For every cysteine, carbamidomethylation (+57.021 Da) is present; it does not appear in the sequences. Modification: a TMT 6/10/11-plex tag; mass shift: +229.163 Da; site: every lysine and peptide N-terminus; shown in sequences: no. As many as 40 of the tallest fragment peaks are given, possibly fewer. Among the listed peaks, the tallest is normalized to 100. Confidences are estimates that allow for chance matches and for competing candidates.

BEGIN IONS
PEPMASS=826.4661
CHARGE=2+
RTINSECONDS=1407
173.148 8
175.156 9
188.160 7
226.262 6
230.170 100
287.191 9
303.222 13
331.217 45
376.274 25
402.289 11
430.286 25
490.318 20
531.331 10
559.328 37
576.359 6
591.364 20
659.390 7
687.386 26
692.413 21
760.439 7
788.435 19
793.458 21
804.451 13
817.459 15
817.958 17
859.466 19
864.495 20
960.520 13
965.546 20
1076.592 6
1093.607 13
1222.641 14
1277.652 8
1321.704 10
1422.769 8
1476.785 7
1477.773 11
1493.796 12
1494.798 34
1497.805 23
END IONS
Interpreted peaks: 230.170: whole tag | 303.222: a1 | 331.217: b1 | 376.274: y1 | 402.289: a2 | 430.286: b2 | 490.318: y2 | 531.331: a3 | 559.328: b3 | 591.364: y3 | 659.390: a4 | 687.386: b4 | 692.413: y4 | 760.439: a5 | 788.435: b5 | 793.458: y5 | 817.459: p-H2O 2+ | 817.958: p-NH3 2+ | 859.466: b6 | 864.495: y6 | 960.520: b7 | 965.546: y7 | 1093.607: y8 | 1222.641: y9 | 1321.704: y10
Top candidate: TVEQTATTTNK [0.99]
Molecular formula: C64[13C]8H124N16[15N]2O25; Calculated mass: 1650.9194 Da; Intensity explained: 76%; Cleavages seen: 10 of 10; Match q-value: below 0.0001; Taxon: Homo sapiens; Measured neutral mass: 1650.918 Da; Residues whose order the peaks leave open: none

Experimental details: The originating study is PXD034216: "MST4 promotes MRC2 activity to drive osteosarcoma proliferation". Sample organism: Homo sapiens. Conditions of this sample: strain: SaOS-2; material: osteosarcoma cells; tmt mix: MST4 overexpression and empty vector control, three replicates each. Protease used: trypsin. Precursors were fragmented using HCD; instrument: Orbitrap Fusion.